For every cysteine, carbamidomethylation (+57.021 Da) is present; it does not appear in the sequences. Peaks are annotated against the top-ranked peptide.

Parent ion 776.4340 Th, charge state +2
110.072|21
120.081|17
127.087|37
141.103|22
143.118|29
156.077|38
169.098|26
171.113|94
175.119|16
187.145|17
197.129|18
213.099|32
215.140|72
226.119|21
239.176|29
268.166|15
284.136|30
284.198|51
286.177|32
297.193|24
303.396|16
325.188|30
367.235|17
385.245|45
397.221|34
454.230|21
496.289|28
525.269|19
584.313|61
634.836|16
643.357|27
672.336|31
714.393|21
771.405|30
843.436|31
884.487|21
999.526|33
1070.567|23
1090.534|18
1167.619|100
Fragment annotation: 156.077 [y1]; 213.099 [y2]; 284.136 [y3]; 397.221 [y4]; 496.289 [y5]; 643.357 [y6]; 714.393 [y7]; 843.436 [y8]; 999.526 [y10]; 1070.567 [y11]; 1167.619 [y12]; 584.313 [y12++]; 634.836 [y13++]; 171.113 [b2]; 284.198 [b3]; 385.245 [b4]; 367.235 [b4-H2O]; 143.118 [a2]; 141.103 [internal-PA-CO]; 169.098 [internal-PA]; 187.145 [internal-IT-CO]; 197.129 [internal-IT-H2O]; 215.140 [internal-IT]; 226.119 [internal-PAG]; 268.166 [internal-AIT-H2O]; 286.177 [internal-AIT]; 325.188 [internal-PAGV]; 454.230 [internal-PAGVE]; 525.269 [internal-PAGVEA]; 110.072 [immonium H]; 120.081 [immonium F]
Peptide call: VAITPAGVEAFVLAGH
Confidence: 99%
Formula: C72H114N18O20
Monoisotopic mass: 1550.8457 Da
Precursor error: +5.0 ppm
Bonds covered: 13 of 15
Protein: Alanine dehydrogenase (ald, Q6LX40)
Organism: Methanococcus maripaludis
Peptide ends: one end was not made by the enzyme
Order not shown by the fragments: V1-A2, G7-V8

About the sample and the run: The sample material stems from Methanococcus maripaludis. The study asks which genes and proteins of the methanogenic archaeon Methanococcus maripaludis respond to selenium supply. Five replicate cultures grown with selenite (culture 0) were serially passaged eight times in selenium-free medium (cultures 1 to 8), and the proteome and transcriptome of selenium-adequate and selenium-depleted cells were compared. Selenium sources and putative transporter mutants were further tested with a reporter strain. Sample conditions: strain: JJ (DSM 2067); genome: CP026606; material: cells; medium: McSe medium. Digestion of the proteins employed trypsin. Instrument: Q Exactive, HCD.